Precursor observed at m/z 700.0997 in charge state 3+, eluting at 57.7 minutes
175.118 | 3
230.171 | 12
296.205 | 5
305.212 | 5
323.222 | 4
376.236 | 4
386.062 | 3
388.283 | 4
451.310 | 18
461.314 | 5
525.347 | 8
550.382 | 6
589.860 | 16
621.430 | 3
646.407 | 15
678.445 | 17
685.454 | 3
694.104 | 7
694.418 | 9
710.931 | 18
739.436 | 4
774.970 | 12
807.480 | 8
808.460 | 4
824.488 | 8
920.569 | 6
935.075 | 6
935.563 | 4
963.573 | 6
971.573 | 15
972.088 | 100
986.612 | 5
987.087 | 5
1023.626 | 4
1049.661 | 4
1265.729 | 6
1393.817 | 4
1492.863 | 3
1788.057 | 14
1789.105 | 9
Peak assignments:
451.310  y1 +K(+304.21)
550.382  y2 +V
621.430  y3 +A
678.445  y4 +G
807.480  y5 +E
920.569  y6 +L
461.314  b3^2 +(+304.21)-AK(+304.21)L
525.347  b4^2 +Q
589.860  b5^2 +E
646.407  b6^2 +L
710.931  b7^2 +E
739.436  b8^2 +G
774.970  b9^2 +A
824.488  b10^2 +V
694.104  parent-H2O^3
694.418  parent-NH3^3
305.212  intact tag
Shortlist: {"(+304.21)-AK(+304.21)LQELEGAVK(+304.21)": 0.99}
Formula: C76[13C]21H167N17[15N]6O26; Error: -9.8 ppm; Bonds covered: 8 of 10; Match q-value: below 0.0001; Observed mass: 2097.277 Da; Order not fixed by the main ion series: A1-L3

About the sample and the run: Species listed for the study: Homo sapiens and Bos taurus. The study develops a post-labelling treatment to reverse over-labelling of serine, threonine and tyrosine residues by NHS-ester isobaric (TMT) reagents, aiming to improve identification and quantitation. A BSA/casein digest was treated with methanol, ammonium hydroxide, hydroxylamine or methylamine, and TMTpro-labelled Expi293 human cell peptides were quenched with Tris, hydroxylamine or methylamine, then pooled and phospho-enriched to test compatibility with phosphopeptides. Digestion: trypsin. Data were collected with HCD fragmentation on Orbitrap Ascend.